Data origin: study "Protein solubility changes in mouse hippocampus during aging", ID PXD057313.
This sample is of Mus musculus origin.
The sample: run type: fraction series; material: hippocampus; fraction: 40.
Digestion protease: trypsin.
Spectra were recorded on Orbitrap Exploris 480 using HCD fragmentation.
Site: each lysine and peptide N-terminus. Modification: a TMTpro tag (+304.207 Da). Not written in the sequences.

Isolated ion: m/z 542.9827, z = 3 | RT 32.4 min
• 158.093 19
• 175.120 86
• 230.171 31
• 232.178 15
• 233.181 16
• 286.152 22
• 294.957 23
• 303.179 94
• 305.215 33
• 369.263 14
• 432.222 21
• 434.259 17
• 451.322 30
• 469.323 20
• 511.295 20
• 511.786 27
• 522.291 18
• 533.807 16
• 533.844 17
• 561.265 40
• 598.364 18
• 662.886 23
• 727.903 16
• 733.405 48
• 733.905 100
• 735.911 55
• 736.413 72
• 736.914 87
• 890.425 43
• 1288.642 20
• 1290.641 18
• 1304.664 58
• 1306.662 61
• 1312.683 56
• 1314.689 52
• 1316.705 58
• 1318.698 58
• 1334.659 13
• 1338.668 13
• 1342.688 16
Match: KSLEEEQR
ID confidence: 99%
Modifications: only the fixed ones
Calculated monoisotopic mass: 1625.9234 Da
Intensity explained: 31%
Backbone bonds with an ion: 6 of 7
From protein: Rho guanine nucleotide exchange factor 7 (Arhgef7, Q9ES28)
Position in protein: 829-836
Organism: Mus musculus
Peak assignments: 158.09 is y1-NH3, 175.12 is y1, 286.15 is y2-NH3, 303.18 is y2, 305.22 is whole tag, 369.26 is b1²⁺, 432.22 is y3, 469.32 is b3²⁺, 533.84 is b4²⁺, 561.27 is y4, 598.36 is b5²⁺, 662.89 is b6²⁺, 890.43 is y7